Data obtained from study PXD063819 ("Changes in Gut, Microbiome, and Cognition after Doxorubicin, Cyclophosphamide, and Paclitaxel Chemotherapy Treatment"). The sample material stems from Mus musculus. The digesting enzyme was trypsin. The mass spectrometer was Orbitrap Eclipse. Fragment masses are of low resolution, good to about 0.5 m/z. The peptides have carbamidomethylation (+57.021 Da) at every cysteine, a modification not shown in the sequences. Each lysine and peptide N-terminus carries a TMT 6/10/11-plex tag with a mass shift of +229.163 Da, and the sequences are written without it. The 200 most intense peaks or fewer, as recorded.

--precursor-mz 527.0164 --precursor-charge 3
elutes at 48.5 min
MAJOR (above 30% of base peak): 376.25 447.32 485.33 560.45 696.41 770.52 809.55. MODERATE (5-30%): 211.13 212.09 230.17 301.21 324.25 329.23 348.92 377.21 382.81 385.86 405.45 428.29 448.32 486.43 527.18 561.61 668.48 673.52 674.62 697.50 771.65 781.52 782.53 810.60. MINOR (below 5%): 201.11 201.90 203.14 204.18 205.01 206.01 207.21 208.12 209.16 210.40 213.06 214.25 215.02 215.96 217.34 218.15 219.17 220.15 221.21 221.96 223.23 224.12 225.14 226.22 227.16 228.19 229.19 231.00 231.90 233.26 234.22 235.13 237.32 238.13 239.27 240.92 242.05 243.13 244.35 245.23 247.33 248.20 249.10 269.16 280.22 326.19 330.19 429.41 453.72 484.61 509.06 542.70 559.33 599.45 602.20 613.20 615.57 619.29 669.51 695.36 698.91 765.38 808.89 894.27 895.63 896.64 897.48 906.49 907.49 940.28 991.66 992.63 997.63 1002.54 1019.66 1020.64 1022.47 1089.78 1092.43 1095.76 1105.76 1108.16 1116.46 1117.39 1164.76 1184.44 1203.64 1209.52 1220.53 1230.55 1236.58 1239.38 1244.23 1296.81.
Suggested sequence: VVGPNLPILAK - confident
Modifications: only the fixed ones
Error: -0.0 ppm
Cleavages seen: 9 of 10
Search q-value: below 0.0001
Species: Mus musculus
Neutral mass: 1578.027 Da
Marked peaks: b5 696.41 | y3 560.45 | y2 447.32 | b6 809.55 | y5 770.52 | b3 485.33 | y1 376.25 | b5 13C 697.50 | b2 428.29 | y4 673.52 | a6 781.52 | b6 13C 810.60 | b1 329.23 | y3 13C 561.61 | b6²⁺ 405.45 | y5 13C 771.65 | y2 13C 448.32 | y5²⁺ 385.86 | b3 13C 486.43 | b5²⁺ 348.92 | a1 301.21 | y4 13C 674.62 | b2 13C 429.41 | b8 1019.66 | b7²⁺ 453.72 | b8 13C 1020.64